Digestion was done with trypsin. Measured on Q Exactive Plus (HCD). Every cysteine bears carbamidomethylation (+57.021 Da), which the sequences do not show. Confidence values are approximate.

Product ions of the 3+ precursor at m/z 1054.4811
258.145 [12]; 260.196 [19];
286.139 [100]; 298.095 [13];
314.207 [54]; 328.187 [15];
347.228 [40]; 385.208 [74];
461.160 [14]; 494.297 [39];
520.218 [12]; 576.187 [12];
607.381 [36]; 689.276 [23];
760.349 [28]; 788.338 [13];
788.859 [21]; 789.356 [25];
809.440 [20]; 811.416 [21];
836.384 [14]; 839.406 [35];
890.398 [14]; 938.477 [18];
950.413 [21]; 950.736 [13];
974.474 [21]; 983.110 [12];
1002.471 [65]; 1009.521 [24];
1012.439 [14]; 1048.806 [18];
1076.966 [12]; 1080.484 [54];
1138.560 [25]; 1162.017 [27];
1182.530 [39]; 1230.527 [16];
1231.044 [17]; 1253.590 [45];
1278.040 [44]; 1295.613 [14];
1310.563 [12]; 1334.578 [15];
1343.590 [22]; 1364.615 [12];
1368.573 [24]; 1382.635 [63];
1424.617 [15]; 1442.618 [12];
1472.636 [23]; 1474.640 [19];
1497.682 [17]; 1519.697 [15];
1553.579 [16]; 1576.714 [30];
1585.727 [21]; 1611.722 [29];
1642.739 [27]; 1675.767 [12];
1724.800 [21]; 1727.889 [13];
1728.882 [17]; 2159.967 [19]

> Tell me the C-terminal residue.
Lysine (K)

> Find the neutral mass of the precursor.
3160.421 Da. Working: subtract the proton mass 1.00728 from the m/z, then multiply by 3.

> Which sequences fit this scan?
TLVLDCHYPEDEIGHEDEAESDIFSIK, almost certain, 99%

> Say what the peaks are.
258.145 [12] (none); 260.196 [19] (y2);
286.139 [100] (none); 298.095 [13] (CH internal);
314.207 [54] (b3); 328.187 [15] (VLD internal);
347.228 [40] (y3); 385.208 [74] (none);
461.160 [14] (CHY internal); 494.297 [39] (y4);
520.218 [12] (none); 576.187 [12] (DCHY internal);
607.381 [36] (y5); 689.276 [23] (none);
760.349 [28] (y13^2+); 788.338 [13] (none);
788.859 [21] (y14^2+); 789.356 [25] (y14^2+ isotope);
809.440 [20] (y7); 811.416 [21] (a7);
836.384 [14] (none); 839.406 [35] (b7);
890.398 [14] (b15^2+); 938.477 [18] (y8);
950.413 [21] (none); 950.736 [13] (none);
974.474 [21] (a8); 983.110 [12] (none);
1002.471 [65] (b8); 1009.521 [24] (y9);
1012.439 [14] (b17^2+); 1048.806 [18] (parent-NH3^3+);
1076.966 [12] (b18^2+); 1080.484 [54] (y19^2+);
1138.560 [25] (y10); 1162.017 [27] (y20^2+);
1182.530 [39] (none); 1230.527 [16] (none);
1231.044 [17] (none); 1253.590 [45] (y11);
1278.040 [44] (b22^2+); 1295.613 [14] (none);
1310.563 [12] (y22^2+); 1334.578 [15] (b23^2+);
1343.590 [22] (b11); 1364.615 [12] (y12-H2O);
1368.573 [24] (none); 1382.635 [63] (y12);
1424.617 [15] (y24^2+); 1442.618 [12] (b25-H2O^2+);
1472.636 [23] (b12); 1474.640 [19] (none);
1497.682 [17] (none); 1519.697 [15] (y13);
1553.579 [16] (none); 1576.714 [30] (y14);
1585.727 [21] (b13); 1611.722 [29] (none);
1642.739 [27] (b14); 1675.767 [12] (none);
1724.800 [21] (none); 1727.889 [13] (none);
1728.882 [17] (none); 2159.967 [19] (y19)

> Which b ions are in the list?
b3, b7, b8, b11, b12, b13, b14, b15, b17, b18, b22 and b23.

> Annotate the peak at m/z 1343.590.
m/z 1343.590 = b11; the first 11 residues (TLVLDCHYPED), charge 1+.

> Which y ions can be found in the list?
y2, y3, y4, y5, y7, y8, y9, y10, y11, y12, y13, y14, y19, y20, y22 and y24.

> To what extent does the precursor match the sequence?
Calc. m/z 1054.4800, error +1.0 ppm.